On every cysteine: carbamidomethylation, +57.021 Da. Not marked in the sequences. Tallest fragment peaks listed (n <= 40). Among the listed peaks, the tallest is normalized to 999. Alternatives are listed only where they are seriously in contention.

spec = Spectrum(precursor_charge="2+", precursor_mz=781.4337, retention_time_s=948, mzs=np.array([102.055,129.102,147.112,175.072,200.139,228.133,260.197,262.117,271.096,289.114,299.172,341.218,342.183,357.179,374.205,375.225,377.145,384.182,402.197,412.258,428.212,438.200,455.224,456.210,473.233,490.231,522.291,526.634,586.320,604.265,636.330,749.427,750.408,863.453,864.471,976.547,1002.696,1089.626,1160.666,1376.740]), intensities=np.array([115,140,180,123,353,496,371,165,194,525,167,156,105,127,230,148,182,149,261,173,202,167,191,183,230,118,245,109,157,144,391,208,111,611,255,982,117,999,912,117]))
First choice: SSNLALLNINFDIK
P(correct): 99%
PTMs: none
Calculated mass: 1560.8512 Da
Mass error: +1.1 ppm
Explained intensity: 82%
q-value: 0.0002
Observed mass: 1560.853 Da
Order not shown by the fragments: none
Fragment ions:
129.10 → y_1-H2O
147.11 → y_1
175.07 → b_2
200.14 → NL-CO internal
228.13 → NL internal
260.20 → y_2
262.12 → NF internal
289.11 → b_3
299.17 → NLA internal
341.22 → LLN internal
374.21 → a_4
375.23 → y_3
377.15 → NFD internal
384.18 → b_4-H2O
402.20 → b_4
455.22 → b_5-H2O
456.21 → b_5-NH3
473.23 → b_5
490.23 → INFD internal
522.29 → y_4
586.32 → b_6
636.33 → y_5
749.43 → y_6
863.45 → y_7
976.55 → y_8
1089.63 → y_9
1160.67 → y_10

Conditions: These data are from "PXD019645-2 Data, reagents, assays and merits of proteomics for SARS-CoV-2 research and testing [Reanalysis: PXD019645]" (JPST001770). Protease: trypsin. The instrument was Orbitrap Fusion Lumos.